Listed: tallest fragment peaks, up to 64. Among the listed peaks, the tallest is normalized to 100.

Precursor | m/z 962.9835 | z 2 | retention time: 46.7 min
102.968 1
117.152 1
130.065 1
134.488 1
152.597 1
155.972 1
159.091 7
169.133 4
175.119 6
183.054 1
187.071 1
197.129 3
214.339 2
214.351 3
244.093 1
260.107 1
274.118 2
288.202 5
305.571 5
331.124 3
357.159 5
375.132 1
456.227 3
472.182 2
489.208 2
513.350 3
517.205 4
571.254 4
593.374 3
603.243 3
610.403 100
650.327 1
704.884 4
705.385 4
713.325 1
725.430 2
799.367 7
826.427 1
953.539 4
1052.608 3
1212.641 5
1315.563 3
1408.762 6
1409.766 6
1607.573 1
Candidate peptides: {"WSGGEPVC(+57.02)VDIDPPKIR": "confident, 99%"}
PTMs: carbamidomethylation on C8
Calculated mass: 1923.9513 Da
Precursor mass error: +0.6 ppm
Bonds covered: 10 of 16
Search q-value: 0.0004
Protein's organism: Mus musculus
Precursor neutral mass: 1923.952 Da
Order taken from the database: W1-S2, G3-E5, P6-V7, D10-I11, P14-K15
Peak annotations: [(175.12, "y1+"), (288.20, "y2+"), (513.35, "y4+"), (610.40, "y5+"), (725.43, "y6+"), (953.54, "y8+"), (1052.61, "y9+"), (1212.64, "y10+"), (1408.76, "y12+"), (704.88, "y12++"), (826.43, "y15++"), (274.12, "b2+"), (517.21, "b5+"), (713.33, "b7+"), (1315.56, "b12+"), (593.37, "y5-NH3+"), (489.21, "a5+"), (169.13, "internal PV-CO"), (187.07, "internal GE"), (197.13, "internal PV"), (244.09, "internal GGE"), (260.11, "internal VC(+57.02)"), (331.12, "internal SGGE"), (357.16, "internal PVC(+57.02)"), (375.13, "internal C(+57.02)VD"), (456.23, "internal PVC(+57.02)V"), (571.25, "internal PVC(+57.02)VD"), (159.09, "Imm-W"), (705.39, "y12++ 13C"), (1409.77, "y12+ 13C")]

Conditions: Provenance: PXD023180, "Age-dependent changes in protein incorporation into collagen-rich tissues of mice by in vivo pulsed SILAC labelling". This one is from Mus musculus. Sample details: treatment: pulsed SILAC heavy lysine diet. The proteins were cleaved with trypsin. The spectra were recorded with HCD fragmentation.